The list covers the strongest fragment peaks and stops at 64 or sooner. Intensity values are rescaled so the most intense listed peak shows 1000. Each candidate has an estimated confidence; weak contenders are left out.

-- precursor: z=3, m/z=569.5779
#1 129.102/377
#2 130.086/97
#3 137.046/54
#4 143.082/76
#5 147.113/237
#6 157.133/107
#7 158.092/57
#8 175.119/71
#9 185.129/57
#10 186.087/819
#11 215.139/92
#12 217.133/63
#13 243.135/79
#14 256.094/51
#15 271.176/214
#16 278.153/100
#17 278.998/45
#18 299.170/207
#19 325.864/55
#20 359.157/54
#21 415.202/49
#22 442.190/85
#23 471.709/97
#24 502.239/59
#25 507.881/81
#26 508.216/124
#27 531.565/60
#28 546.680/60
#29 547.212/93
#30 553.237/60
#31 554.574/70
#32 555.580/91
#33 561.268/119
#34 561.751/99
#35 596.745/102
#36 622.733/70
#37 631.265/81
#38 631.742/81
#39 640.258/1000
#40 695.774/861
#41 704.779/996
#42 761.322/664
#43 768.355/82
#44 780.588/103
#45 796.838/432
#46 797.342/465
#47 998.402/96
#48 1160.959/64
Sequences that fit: {"(carb)-AAIESGHDDHESHMK": "99%"}
PTMs: carbamylation on the N-terminus
Theoretical neutral mass: 1705.7114 Da
Matched intensity: 83%
Bonds covered: 11 of 14
Protein: Zinc finger protein 532 (ZNF532, Q9HCE3)
Position in protein: 28-42
Species: Homo sapiens
Neutral mass: 1705.712 Da
Fragment matches: 147.113 (y1), 278.153 (y2), 502.239 (y4), 768.355 (y6), 442.190 (y7(2+)), 998.402 (y8), 596.745 (y10(2+)), 640.258 (y11(2+)), 704.779 (y12(2+)), 761.322 (y13(2+)), 507.881 (y13(3+)), 796.838 (y14(2+)), 531.565 (y14(3+)), 186.087 (b2), 299.170 (b3), 129.102 (y1-H2O), 130.086 (y1-NH3), 631.742 (y11-NH3(2+)), 695.774 (y12-H2O(2+)), 158.092 (a2), 271.176 (a3), 157.133 (internal AI-CO), 185.129 (internal AI), 215.139 (internal IE-CO), 243.135 (internal IE), 508.216 (y13(3+) M+1), 797.342 (y14(2+) M+1)

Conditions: The specimen is from Homo sapiens. The peptides come from proteins digested with trypsin. Peptides were fragmented with HCD.